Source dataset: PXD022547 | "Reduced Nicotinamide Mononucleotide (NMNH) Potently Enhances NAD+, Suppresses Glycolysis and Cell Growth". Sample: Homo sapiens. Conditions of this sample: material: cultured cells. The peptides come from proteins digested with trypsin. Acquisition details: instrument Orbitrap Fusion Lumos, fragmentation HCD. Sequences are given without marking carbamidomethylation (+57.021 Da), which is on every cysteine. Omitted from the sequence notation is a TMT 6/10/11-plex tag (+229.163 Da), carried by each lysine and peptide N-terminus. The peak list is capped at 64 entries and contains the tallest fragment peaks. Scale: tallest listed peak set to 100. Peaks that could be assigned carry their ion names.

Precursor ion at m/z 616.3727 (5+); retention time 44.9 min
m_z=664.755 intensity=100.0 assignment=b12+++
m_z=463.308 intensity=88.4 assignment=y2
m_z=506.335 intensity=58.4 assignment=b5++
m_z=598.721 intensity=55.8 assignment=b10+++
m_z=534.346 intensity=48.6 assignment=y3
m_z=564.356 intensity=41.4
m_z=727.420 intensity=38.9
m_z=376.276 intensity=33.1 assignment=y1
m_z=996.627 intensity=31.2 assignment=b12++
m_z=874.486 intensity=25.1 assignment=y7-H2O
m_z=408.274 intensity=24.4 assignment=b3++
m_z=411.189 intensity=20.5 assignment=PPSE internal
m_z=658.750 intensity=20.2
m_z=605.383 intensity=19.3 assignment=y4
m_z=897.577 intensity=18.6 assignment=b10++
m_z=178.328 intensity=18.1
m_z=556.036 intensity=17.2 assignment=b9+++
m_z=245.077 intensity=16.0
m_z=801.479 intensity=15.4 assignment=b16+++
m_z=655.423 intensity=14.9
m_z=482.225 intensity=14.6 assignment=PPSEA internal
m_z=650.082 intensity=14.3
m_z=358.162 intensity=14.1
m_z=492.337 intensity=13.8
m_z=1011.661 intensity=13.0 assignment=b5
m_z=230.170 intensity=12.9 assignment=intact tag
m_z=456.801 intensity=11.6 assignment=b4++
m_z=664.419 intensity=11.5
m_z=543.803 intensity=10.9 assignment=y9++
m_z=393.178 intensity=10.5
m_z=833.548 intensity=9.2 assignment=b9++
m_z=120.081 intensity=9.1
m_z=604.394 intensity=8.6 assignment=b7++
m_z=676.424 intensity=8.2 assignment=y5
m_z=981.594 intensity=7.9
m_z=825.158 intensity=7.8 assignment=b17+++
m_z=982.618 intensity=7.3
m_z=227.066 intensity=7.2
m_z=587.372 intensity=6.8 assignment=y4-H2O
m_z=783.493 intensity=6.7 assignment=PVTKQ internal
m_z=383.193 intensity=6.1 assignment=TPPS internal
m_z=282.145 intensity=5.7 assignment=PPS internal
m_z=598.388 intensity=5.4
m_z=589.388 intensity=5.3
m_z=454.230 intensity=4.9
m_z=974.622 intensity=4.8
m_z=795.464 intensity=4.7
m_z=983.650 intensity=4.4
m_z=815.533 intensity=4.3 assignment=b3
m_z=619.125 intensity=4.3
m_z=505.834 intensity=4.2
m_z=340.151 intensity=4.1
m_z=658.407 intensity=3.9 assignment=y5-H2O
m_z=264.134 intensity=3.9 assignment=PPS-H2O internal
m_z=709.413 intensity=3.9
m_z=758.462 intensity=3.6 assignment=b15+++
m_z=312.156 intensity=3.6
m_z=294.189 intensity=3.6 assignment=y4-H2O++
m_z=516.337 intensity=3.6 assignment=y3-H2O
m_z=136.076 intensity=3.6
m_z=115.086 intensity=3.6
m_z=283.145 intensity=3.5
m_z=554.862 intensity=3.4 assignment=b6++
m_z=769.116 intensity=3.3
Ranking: {"KVEPVPVTKQPTPPSEAAASK": 0.99}
Formula: C128[13C]16H241N29[15N]4O39
Calculated monoisotopic mass: 3076.8308 Da
Explained intensity: 70%
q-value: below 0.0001
Organism: Homo sapiens
Residues whose order the peaks leave open: K1-E3, T8-K9, P11-T12, P13-S15